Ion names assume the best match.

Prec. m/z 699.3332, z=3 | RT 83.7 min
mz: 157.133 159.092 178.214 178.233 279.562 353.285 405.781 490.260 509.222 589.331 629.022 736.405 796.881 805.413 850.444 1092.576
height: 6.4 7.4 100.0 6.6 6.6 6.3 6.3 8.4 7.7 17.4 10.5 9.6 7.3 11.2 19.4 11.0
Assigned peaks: y7 850.444, y5 589.331, y12++ 805.413, y8 1092.576, y6 736.405, y4 490.260, imm W 159.092, y12-NH3++ 796.881
Call: QEDNPFSWK[GG]NFVDTVR
Confidence: 0.90
PTMs: a diglycine remnant of ubiquitin on K9
Precursor mass error: +0.9 ppm
Intensity explained: 38%
Bonds covered: 6 of 15
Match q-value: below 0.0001
Organism: Homo sapiens
Observed mass: 2094.978 Da
Residues whose order the peaks leave open: Q1-N4, P5-W8, D13-R16

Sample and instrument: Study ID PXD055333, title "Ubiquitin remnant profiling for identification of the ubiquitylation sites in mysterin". The sample is from Homo sapiens. The sample was digested using trypsin. Precursors were fragmented using HCD; instrument: Orbitrap Fusion Lumos.